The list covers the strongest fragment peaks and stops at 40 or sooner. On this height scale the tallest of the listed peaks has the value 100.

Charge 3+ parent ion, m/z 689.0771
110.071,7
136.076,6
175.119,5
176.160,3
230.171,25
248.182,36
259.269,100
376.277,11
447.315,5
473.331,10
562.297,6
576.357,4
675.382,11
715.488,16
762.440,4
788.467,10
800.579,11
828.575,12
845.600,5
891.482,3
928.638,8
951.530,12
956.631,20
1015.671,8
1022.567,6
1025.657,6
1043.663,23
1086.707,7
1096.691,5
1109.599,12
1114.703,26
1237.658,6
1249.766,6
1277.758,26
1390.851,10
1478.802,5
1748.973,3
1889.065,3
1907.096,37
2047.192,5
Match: (tmt)-K(tmt)GALQSAYLLSQATR
Probability correct: 99%
PTMs: a TMT 6/10/11-plex tag on the N-terminus and a TMT 6/10/11-plex tag on K1
Monoisotopic mass: 2064.2097 Da
Precursor mass error: -0.1 ppm
Backbone bonds with an ion: 10 of 14
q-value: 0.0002
Protein match: Protein-glutamine gamma-glutamyltransferase (tgl, P40746)
Residues: 220-234
Interpreted peaks:
136.076,Imm-Y
175.119,y1
230.171,cleaved tag
562.297,y5
675.382,y6
715.488,b3
788.467,y7
800.579,a4
828.575,b4
928.638,a5
951.530,y8
956.631,b5
1015.671,a6
1022.567,y9
1025.657,b6-H2O
1043.663,b6
1086.707,a7
1096.691,b7-H2O
1109.599,y10
1114.703,b7
1237.658,y11
1249.766,a8
1277.758,b8
1390.851,b9
1478.802,y14

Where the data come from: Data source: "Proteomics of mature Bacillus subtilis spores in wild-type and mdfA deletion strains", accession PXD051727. The specimen is from Bacillus subtilis PY79. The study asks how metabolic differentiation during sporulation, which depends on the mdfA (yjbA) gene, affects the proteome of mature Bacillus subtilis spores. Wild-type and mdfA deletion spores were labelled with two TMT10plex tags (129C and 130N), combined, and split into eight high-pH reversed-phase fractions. Sample details: strain: PY79; material: mature spores; extract: high pH reversed-phase peptide fraction; fraction: 8. Digestion protease: trypsin. MS instrument: Orbitrap Fusion.